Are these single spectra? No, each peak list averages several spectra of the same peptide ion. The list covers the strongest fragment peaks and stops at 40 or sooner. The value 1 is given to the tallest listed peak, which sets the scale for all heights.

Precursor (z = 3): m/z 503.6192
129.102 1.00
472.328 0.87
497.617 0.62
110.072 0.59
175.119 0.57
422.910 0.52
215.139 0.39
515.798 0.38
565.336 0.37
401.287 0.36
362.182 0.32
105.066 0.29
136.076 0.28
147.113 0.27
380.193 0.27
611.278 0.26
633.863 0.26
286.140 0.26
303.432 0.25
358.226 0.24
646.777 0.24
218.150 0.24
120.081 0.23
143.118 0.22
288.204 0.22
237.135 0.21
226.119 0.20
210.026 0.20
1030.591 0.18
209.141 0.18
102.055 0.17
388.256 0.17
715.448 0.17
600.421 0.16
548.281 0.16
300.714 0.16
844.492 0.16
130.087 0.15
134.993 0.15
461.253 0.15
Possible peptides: {"ELHVSVEDKAILR": 0.99}
Modified residues: none | Monoisotopic mass: 1507.8358 Da | Intensity explained: 64% | Bond coverage: 10 of 12
Annotation:
- a1+, 102.055
- immonium H, 110.072
- y1+, 175.119
- HV-CO internal, 209.141
- a2+, 215.139
- HV internal, 237.135
- y2+, 288.204
- y5++, 300.714
- y6++, 358.226
- b3-H2O+, 362.182
- b3+, 380.193
- y3+, 401.287
- y11+++, 422.910
- b4-H2O+, 461.253
- y4+, 472.328
- p-H2O+++, 497.617
- y9++, 515.798
- b5-H2O+, 548.281
- y10++, 565.336
- y5+, 600.421
- y11++, 633.863
- y6+, 715.448
- y7+, 844.492
- y9+, 1030.591

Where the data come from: Organism of origin: Escherichia coli. Frag. method: HCD.